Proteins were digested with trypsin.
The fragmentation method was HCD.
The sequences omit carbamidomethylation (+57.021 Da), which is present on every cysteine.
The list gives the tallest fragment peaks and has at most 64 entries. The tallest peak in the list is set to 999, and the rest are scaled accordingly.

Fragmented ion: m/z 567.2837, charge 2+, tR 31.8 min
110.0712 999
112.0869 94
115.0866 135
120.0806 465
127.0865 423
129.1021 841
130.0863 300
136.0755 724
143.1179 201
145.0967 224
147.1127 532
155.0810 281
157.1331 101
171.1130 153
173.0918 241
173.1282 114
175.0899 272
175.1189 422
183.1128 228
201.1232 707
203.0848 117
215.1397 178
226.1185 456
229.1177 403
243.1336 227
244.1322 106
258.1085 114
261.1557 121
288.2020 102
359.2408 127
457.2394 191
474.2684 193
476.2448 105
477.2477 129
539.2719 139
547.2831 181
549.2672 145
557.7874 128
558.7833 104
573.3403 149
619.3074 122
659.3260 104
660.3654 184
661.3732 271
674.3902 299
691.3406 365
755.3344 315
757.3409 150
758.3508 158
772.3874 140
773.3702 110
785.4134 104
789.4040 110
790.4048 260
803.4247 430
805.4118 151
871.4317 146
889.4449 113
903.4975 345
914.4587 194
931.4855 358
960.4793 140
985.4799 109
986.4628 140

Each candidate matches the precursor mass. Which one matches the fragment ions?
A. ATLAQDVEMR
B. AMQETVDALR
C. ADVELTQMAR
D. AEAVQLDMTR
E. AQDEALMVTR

(B)

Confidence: near certain
Peak assignments:
  175.1189 y1
  288.2020 y2
  359.2408 y3
  474.2684 y4
  573.3403 y5
  674.3902 y6
  803.4247 y7
  931.4855 y8
  203.0848 b2
  457.2394 y4-NH3
  785.4134 y7-H2O
  914.4587 y8-NH3
  175.0899 a2
  112.0869 immonium R-NH3